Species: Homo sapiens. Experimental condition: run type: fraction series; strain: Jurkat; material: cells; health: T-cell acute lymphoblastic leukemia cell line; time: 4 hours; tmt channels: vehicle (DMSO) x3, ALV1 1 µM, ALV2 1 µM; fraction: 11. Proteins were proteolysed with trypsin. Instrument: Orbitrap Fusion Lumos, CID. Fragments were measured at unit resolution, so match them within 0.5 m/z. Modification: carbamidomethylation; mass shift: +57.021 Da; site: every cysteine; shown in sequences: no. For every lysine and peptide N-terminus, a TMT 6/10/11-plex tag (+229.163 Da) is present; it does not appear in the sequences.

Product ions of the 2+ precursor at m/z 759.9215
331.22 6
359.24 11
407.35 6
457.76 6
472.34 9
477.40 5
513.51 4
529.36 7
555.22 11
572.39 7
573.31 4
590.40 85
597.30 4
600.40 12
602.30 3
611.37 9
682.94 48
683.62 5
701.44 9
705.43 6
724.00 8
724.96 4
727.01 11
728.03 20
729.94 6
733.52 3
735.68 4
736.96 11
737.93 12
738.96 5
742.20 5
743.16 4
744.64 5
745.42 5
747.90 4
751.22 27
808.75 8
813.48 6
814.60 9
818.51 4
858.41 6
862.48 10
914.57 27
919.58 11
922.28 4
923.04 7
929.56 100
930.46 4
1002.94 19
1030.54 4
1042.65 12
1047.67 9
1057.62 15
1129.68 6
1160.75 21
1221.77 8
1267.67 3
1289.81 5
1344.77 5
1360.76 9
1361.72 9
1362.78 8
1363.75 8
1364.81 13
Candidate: ELQTLDISTNR (0.99)
Elemental formula: C61[13C]4H112N17[15N]O23 | Monoisotopic mass: 1517.8252 Da | Precursor error: +2.1 ppm | Intensity explained: 48% | Bond coverage: 9 of 10 | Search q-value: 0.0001 | Source protein: Leucine-rich repeat-containing protein 28 (LRRC28, Q86X40) | Position in protein: 135-145 | Organism: Homo sapiens | Order not shown by the fragments: T9-N10
Annotation:
- a1, 331.22
- b1, 359.24
- b2, 472.34
- y4, 477.40
- y5, 590.40
- b3, 600.40
- b4, 701.44
- y6, 705.43
- precursor-H2O²⁺, 751.22
- b5, 814.60
- y7, 818.51
- y8, 919.58
- b6, 929.56
- b6 M+1, 930.46
- y9-NH3, 1030.54
- b7, 1042.65
- y9, 1047.67
- b8, 1129.68
- y10, 1160.75
- b10, 1344.77